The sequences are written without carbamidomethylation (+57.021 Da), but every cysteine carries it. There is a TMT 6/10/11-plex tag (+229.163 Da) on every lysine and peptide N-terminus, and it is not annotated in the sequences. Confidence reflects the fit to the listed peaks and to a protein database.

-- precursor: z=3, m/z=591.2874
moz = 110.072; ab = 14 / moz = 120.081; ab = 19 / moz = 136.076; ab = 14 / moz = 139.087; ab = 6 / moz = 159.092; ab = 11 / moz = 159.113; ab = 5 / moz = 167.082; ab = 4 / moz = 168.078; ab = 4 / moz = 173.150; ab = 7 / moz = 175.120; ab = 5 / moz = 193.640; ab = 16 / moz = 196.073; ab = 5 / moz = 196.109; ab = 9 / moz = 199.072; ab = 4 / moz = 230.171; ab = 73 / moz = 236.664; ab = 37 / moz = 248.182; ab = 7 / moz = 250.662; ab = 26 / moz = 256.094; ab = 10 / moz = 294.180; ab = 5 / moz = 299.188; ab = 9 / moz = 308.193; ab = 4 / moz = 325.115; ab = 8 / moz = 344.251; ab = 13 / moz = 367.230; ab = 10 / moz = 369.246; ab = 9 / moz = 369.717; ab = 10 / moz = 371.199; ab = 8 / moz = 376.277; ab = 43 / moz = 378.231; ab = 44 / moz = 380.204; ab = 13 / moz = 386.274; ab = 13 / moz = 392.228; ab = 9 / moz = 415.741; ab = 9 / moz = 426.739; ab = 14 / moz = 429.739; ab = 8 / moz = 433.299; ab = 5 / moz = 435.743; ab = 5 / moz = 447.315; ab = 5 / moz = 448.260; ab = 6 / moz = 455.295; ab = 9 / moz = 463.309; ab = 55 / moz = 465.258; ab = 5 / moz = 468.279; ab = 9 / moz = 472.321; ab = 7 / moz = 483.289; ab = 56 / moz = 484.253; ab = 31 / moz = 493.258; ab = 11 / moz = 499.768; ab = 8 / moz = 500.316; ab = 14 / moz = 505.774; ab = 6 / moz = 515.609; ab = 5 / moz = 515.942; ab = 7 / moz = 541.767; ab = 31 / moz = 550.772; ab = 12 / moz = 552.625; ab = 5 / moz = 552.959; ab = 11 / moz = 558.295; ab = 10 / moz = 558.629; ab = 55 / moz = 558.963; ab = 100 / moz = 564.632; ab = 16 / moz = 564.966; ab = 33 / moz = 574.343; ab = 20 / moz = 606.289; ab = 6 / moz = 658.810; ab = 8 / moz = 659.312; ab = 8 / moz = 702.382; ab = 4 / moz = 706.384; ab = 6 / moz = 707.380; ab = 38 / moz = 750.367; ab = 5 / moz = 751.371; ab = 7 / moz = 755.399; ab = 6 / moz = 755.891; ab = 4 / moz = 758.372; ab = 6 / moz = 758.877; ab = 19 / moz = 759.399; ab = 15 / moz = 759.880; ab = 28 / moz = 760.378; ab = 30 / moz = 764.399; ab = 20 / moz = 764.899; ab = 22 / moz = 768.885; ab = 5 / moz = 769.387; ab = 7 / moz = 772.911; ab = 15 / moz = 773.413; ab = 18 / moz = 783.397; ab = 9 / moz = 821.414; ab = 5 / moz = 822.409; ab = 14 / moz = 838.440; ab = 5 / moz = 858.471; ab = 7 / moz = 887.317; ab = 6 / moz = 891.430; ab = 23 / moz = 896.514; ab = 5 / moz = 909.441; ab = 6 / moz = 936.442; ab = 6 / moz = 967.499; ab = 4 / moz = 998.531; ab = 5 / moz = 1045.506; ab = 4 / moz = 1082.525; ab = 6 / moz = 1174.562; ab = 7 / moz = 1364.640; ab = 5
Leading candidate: RNPWS[Phospho]DDESK
Conf.: almost certain
Mods: phosphorylation on S5
Chemical formula: C67[13C]8H117N18[15N]2O27P
Precursor error: +3.4 ppm
Explained intensity: 47%
Organism: Mus musculus
Order taken from the database: D7-E8
Peak annotations:
159.092: Imm-W
193.640: b1 2+
230.171: tag ion
250.662: b2 2+
299.188: b3 2+
376.277: y1
386.274: b1
392.228: b4 2+
426.739: b5-H3PO4 2+
463.309: y2
472.321: a2
483.289: b2-NH3
484.253: b6-H3PO4 2+
500.316: b2
541.767: b7-H3PO4 2+
558.629: precursor-H3PO4 3+
558.963: precursor-H3PO4 3+ isotope
574.343: y3-H2O
606.289: b8-H3PO4 2+
707.380: y4
822.409: y5
891.430: y6-H3PO4
967.499: b6-H3PO4
1082.525: b7-H3PO4
1174.562: y8-H3PO4

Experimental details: The sample derives from Mus musculus. Conditions of this sample: strain: C57BL/6J; material: pancreatic islets.